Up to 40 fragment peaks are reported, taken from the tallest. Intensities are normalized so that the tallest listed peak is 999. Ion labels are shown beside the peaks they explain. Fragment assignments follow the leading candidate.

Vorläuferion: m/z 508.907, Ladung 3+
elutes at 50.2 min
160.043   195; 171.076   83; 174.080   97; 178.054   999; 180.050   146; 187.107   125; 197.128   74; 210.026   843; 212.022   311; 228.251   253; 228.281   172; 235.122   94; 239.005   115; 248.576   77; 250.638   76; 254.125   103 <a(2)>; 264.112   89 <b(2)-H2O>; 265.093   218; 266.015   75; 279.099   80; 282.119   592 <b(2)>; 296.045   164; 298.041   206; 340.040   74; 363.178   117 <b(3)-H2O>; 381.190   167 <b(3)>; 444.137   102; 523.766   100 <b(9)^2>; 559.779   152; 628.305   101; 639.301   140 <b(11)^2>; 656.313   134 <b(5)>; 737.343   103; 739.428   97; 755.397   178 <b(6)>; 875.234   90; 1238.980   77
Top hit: SH(+57.02)VFQVPHGAC(+57.02)SAA
Match probability: 25%
Alternative assignments: (+57.02)-SHVFQVPHGAC(+57.02)SAA (confidence 15%)

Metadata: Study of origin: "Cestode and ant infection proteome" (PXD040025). Sample origin: Temnothorax nylanderi. Digestion of the proteins employed trypsin. Fragmentation by HCD; spectra measured on Q Exactive HF.